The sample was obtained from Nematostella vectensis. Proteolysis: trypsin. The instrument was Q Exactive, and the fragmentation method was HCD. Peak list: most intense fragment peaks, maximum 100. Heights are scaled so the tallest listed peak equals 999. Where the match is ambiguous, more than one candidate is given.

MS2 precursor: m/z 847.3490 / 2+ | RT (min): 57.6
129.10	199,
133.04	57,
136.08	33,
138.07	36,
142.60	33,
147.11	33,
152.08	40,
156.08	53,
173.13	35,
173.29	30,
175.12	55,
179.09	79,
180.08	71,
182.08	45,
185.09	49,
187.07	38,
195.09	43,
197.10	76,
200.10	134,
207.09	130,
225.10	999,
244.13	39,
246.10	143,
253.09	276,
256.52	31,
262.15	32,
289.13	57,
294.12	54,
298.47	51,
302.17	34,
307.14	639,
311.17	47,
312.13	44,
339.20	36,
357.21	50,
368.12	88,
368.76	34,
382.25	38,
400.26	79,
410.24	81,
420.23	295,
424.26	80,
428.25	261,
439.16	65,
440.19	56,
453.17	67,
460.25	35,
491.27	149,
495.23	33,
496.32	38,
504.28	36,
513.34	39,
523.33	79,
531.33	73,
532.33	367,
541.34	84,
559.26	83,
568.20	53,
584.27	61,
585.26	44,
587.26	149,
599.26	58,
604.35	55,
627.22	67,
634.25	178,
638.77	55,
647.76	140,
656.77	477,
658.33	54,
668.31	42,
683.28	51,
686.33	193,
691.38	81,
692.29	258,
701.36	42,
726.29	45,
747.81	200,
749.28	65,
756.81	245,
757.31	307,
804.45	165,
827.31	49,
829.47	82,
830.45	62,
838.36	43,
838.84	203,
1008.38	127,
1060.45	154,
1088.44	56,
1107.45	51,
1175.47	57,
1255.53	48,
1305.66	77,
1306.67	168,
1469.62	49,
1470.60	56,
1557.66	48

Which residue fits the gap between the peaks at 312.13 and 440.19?
Gap 128.06: glutamine (Q), residue mass 128.06.

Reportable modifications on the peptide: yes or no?
Yes. Present: carbamidomethylation on C7.

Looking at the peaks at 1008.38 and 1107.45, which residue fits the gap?
The two peaks differ by 99.07; this matches valine (V), residue mass 99.07.

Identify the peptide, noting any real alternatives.
1. HSSQFVC(+57.02)VDHDAEY: secure, 99%

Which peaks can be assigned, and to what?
[(133.04, "Imm-C(cam)"), (136.08, "Imm-Y"), (182.08, "y1"), (187.07, "int. DA"), (197.10, "a2"), (207.09, "b2-H2O"), (225.10, "b2"), (253.09, "int. DH"), (294.12, "b3-H2O"), (312.13, "b3"), (368.12, "int. DHD"), (439.16, "int. DHDA"), (440.19, "b4"), (453.17, "int. HDAE"), (559.26, "a5"), (587.26, "b5"), (599.26, "b10++"), (634.25, "y5"), (647.76, "b11-H2O++"), (656.77, "b11++"), (658.33, "a6"), (668.31, "b6-H2O"), (683.28, "b12-H2O++"), (686.33, "b6"), (692.29, "b12++"), (726.29, "y12-H2O++"), (747.81, "b13-H2O++"), (749.28, "y6"), (756.81, "b13++"), (757.31, "b13++ 13C"), (838.36, "parent-H2O++"), (838.84, "parent-NH3++"), (1008.38, "y8"), (1060.45, "b9"), (1107.45, "y9"), (1469.62, "y12")]

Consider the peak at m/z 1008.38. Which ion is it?
m/z 1008.38: y8, the last 8 residues (CVDHDAEY), charge 1+.

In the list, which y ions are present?
y1, y5, y6, y8, y9 and y12.